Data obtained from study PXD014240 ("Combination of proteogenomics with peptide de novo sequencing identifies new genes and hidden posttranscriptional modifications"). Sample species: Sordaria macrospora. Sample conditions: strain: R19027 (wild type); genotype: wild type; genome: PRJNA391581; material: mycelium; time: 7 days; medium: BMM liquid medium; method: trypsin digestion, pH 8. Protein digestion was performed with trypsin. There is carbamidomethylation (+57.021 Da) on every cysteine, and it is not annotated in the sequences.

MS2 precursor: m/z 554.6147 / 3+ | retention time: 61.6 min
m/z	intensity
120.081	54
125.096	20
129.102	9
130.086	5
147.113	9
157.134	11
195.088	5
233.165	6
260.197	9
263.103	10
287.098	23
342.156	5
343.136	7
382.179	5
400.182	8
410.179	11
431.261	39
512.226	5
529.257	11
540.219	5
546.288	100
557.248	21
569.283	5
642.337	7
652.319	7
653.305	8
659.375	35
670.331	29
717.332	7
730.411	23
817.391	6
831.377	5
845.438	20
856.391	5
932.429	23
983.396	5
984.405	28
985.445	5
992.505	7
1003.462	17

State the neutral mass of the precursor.
1660.822 Da, i.e. (m/z − 1.00728) × 3.

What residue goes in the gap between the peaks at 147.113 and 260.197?
The gap is 113.084, which matches leucine or isoleucine (L/I), residue mass 113.084.

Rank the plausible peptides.
TNGHFLFDAIDGNLK
Match confidence: firm, 99%

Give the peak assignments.
ion	m/z
y1+	147.113
y2+	260.197
y4+	431.261
y5+	546.288
y6+	659.375
y7+	730.411
y8+	845.438
y9+	992.505
b4+	410.179
b5+	557.248
b6+	670.331
b8+	932.429
b9+	1003.462
y1-H2O+	129.102
y1-NH3+	130.086
y5-NH3+	529.257
b5-NH3+	540.219
b6-H2O+	652.319
b6-NH3+	653.305
b9-H2O+	985.445
a6+	642.337
GH internal	195.088
FD internal	263.103
DGN internal	287.098
GHF internal	342.156
IDGN internal	400.182
immonium F	120.081

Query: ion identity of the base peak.
At m/z 546.288: y5+, corresponding to the last 5 residues (DGNLK), charge 1+.

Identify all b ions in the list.
b4, b5, b6, b8 and b9.

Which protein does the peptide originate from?
Uncharacterized protein (SMACR_02159, A0A8S8ZXK8), residues 260 to 274.